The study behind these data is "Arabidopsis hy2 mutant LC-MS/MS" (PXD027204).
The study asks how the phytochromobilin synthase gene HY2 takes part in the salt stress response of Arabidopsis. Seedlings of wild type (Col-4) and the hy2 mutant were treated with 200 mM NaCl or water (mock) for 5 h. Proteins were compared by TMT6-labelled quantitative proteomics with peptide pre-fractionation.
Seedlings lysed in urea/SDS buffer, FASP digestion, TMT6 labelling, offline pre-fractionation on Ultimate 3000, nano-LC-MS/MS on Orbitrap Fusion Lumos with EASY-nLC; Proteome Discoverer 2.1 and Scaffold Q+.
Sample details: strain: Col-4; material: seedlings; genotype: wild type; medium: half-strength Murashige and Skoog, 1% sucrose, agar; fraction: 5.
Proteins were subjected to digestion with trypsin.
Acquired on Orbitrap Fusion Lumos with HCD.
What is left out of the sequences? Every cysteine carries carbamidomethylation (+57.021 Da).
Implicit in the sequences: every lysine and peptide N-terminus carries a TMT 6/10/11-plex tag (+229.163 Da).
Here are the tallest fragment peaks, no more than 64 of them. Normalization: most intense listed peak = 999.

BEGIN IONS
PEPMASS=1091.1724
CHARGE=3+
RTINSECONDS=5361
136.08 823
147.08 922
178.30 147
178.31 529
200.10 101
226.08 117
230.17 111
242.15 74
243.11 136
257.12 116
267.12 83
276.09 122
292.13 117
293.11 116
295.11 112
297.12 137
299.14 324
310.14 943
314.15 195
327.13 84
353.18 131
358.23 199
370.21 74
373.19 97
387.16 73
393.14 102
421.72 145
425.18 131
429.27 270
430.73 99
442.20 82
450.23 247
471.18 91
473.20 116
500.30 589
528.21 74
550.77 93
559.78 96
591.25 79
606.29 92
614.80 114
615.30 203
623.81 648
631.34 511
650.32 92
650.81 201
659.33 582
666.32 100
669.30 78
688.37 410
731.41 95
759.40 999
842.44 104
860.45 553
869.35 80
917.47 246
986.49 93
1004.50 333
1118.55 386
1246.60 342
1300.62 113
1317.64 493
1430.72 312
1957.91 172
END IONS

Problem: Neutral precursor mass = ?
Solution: The calculation (m/z − 1.00728) × 3 returns 3270.495 Da.

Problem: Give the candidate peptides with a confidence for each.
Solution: QAAMGATGSNQAIYDGGYQNAQQLMYYQ - almost certain, 99%

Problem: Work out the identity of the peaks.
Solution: y1 147.08; y2 310.14; y3 473.20; b1 358.23; b2 429.27; b3 500.30; b4 631.34; b5 688.37; b6 759.40; b7 860.45; b8 917.47; b9 1004.50; b10 1118.55; b11 1246.60; b12 1317.64; b13 1430.72; y2-H2O 292.13; y2-NH3 293.11; b7-H2O 842.44; b9-H2O 986.49; b12-NH3 1300.62; a6 731.41; internal QA 200.10; internal QL 242.15; internal NQ 243.11; internal QQ 257.12; internal MY-CO 267.12; internal MY 295.11; internal YY-CO 299.14; internal NQA 314.15; internal YY 327.13; internal QQL 370.21; internal QLM 373.19; internal GSNQ 387.16; internal YDGG 393.14; internal QNAQ 442.20; imm Y 136.08; cleaved tag 230.17

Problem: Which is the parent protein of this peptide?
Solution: Oligouridylate-binding protein 1B (UBP1B, Q9LQI9), residues 392 to 419; number of other genes with the same peptide: 2.

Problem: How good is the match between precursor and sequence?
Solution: Theoretical m/z = 1091.1710, thus error = +1.2 ppm.

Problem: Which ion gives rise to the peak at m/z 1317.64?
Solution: You are looking at b12 at m/z 1317.64, which corresponds to the first 12 residues (QAAMGATGSNQA), charge 1+.